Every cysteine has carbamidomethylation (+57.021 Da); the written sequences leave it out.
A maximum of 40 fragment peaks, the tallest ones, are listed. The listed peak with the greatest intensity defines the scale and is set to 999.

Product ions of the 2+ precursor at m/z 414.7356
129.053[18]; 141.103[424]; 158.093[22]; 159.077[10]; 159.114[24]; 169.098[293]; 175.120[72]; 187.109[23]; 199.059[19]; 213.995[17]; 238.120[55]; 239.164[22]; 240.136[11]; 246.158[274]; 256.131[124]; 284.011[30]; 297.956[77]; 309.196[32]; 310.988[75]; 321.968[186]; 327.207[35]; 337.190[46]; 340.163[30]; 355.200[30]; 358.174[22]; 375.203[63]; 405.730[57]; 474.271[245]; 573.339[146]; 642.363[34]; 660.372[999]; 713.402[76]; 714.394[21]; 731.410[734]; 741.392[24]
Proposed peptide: PASVVEAR
Chance of being right: 99%
PTMs: none | Calculated monoisotopic mass: 827.4501 Da | Precursor mass error: +7.9 ppm | Protein's organism: Homo sapiens | Measured neutral mass: 827.457 Da | Order not fixed by the main ion series: none
Peak assignments:
141.103  a2
158.093  y1-NH3
159.077  AS internal
159.114  SV-CO internal
169.098  b2
175.120  y1
187.109  SV internal
238.120  b3-H2O
246.158  y2
256.131  b3
327.207  a4
337.190  b4-H2O
355.200  b4
358.174  y3-NH3
375.203  y3
405.730  parent-H2O^2+
474.271  y4
573.339  y5
642.363  y6-H2O
660.372  y6
713.402  y7-H2O
731.410  y7

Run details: Organism of origin: Homo sapiens. The data were collected using HCD fragmentation.